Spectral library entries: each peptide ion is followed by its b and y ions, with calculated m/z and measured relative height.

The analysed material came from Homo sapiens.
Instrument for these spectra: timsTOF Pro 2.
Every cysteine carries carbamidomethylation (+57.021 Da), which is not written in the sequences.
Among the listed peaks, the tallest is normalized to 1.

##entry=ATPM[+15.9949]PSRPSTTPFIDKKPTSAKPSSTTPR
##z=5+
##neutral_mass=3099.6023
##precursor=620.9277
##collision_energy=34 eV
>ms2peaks
272.172 ... 0.51 (y_2)
373.196 ... 1.00 (y_7²⁺)
474.267 ... 0.52 (y_4)
516.278 ... 0.31 (y_10²⁺)
561.299 ... 0.82 (y_5)
566.801 ... 0.85 (y_11²⁺)
615.328 ... 0.82 (y_12²⁺)
620.803 ... 0.82 (b_12²⁺)
648.331 ... 0.66 (y_6)
745.384 ... 0.99 (y_7)
800.936 ... 0.48 (y_15²⁺)
857.478 ... 0.67 (y_16²⁺)
872.440 ... 0.58 (b_16²⁺)
873.479 ... 0.29 (y_8)
941.451 ... 0.23 (b_9)
944.516 ... 0.39 (y_9)
1031.548 ... 0.54 (y_10)
1042.499 ... 0.62 (b_10)
1132.596 ... 0.39 (y_11)
1172.629 ... 0.38 (y_22²⁺)
1229.648 ... 0.43 (y_12)

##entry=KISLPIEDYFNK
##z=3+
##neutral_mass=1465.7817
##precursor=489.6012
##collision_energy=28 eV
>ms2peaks
270.181 ... 0.20 (b_5²⁺)
408.224 ... 0.32 (y_3)
442.302 ... 1.00 (b_4)
539.355 ... 0.08 (b_5)
652.439 ... 0.19 (b_6)
686.314 ... 0.22 (y_5)
815.357 ... 0.25 (y_6)
928.441 ... 0.14 (y_7)

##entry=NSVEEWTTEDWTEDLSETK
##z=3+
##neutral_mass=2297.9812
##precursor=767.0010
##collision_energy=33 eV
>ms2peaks
464.235 ... 0.80 (y_4)
692.346 ... 1.00 (y_6)
745.315 ... 0.55 (b_6)
821.389 ... 0.30 (y_7)
846.363 ... 0.42 (b_7)
922.436 ... 0.78 (y_8)
935.405 ... 0.84 (y_15²⁺)
999.926 ... 0.71 (y_16²⁺)
1352.585 ... 0.18 (y_11)